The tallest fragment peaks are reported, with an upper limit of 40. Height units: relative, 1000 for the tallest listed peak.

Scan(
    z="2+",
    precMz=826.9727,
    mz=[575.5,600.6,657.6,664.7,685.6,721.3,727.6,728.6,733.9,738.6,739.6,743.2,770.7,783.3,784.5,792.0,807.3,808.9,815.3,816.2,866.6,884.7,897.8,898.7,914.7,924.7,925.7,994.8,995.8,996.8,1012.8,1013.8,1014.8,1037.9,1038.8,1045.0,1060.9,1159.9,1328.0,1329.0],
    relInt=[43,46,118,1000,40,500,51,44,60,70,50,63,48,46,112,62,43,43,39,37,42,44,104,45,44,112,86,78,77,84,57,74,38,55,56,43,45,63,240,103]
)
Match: LVLPAFQNLGPDQLK (confident, 99%)
Chemical formula: C77H125N19O21
Calculated mass: 1651.9297 Da
Precursor mass error: +0.7 ppm
Explained intensity: 58%
Backbone bonds with an ion: 7 of 14
Observed mass: 1651.931 Da
Order taken from the database: L1-V2, P4-A5, N8-L9, P11-K15
Peak labels: [(600.6, "y5"), (657.6, "y6"), (664.7, "y12^2"), (721.3, "y13^2"), (884.7, "y8"), (994.8, "y9-H2O"), (996.8, "b9"), (1012.8, "y9"), (1159.9, "y10"), (1328.0, "y12"), (1329.0, "y12 iso1")]

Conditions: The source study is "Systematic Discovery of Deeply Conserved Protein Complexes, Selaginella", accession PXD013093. This one is from Selaginella moellendorffii. Peptides were produced with trypsin as the protease. Tandem mass spectra were obtained on Orbitrap Fusion Lumos. Fragment m/z values are accurate only to about 0.5.